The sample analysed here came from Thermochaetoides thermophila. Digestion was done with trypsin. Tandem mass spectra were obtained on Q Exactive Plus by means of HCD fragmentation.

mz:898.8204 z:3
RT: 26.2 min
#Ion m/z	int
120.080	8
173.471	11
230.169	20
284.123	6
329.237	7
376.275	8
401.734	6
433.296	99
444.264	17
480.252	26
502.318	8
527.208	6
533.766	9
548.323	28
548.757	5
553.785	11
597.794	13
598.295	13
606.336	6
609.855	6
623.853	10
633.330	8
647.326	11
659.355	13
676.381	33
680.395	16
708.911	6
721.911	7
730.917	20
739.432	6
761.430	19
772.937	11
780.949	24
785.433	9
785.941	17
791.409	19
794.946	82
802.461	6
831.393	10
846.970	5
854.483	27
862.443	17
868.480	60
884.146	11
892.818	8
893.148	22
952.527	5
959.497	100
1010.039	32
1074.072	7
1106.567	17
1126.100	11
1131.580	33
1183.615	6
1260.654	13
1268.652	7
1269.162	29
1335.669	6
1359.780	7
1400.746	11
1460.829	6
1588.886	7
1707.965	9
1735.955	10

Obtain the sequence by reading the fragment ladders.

The precursor appears at m/z 898.8204 with charge 3+; its neutral mass is 2693.439 Da.

y series from the C-terminal end, starting value H2O + H+ (19.018):
y1 376.275: +357.257 = K(+229.16)
y2 433.296: +57.021 = G
y3 548.323: +115.027 = perhaps D
y4 676.381: +128.058 = Q
y5 791.409: +115.028 = D
y6 862.443: +71.034 = A
y7 959.497: +97.054 = P
y8 1106.567: +147.070 = F
y10 1335.669: +229.102 = a gap that may be Q + T (this step gives no order)
From: last y ion; to: whole peptide (MH+); difference: 1358.78 = a gap that this step does not resolve

b-ion ladder, read starting at the N-terminus, from a single proton (1.007):
b1 329.237: +328.230 = V with the terminal +229.16
b2 444.264: +115.027 = D
b(n) 802.461: +358.197 = a gap that this step does not resolve
b(n) 1359.780: +557.319 = a gap that this step does not resolve
b(n) 1460.829: +101.049 = T
b(n) 1588.886: +128.057 = Q
b(n) 1735.955: +147.069 = F

Putting the steps together: (tmt)-VD[gap 358.197][gap 557.319]TQFPADQ[gap 115.027]GK(tmt). This is not a full sequence.

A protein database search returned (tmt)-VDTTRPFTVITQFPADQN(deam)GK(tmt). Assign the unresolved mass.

358.197 = TTR (calculated 358.196)
557.319 = PFTVI (calculated 557.321)
115.027 = N(deam) (calculated 115.027)
Peptide mass: 2693.443 Da (calculated).

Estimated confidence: 99%
Assigned peaks: 120.080 imm(F); 230.169 tag ion; 284.123 internal PAD; 329.237 b1; 376.275 y1; 401.734 b5(2+); 433.296 y2; 444.264 b2; 480.252 y7(2+); 527.208 internal PADQN(deam); 548.323 y3; 553.785 y8(2+); 623.853 b9(2+); 659.355 y4-NH3; 676.381 y4; 680.395 b10(2+); 721.911 b11-H2O(2+); 730.917 b11(2+); 785.433 b5-NH3; 785.941 b12-H2O(2+); 791.409 y5; 794.946 b12(2+); 802.461 b5; 862.443 y6; 868.480 b13(2+); 892.818 precursor-H2O(3+); 893.148 precursor-NH3(3+); 952.527 b15(2+); 959.497 y7; 1010.039 b16(2+); 1074.072 b17(2+); 1106.567 y8; 1126.100 y18(2+); 1131.580 b18(2+); 1183.615 y19(2+); 1335.669 y10; 1359.780 b10; 1460.829 b11; 1588.886 b12; 1707.965 a13; 1735.955 b13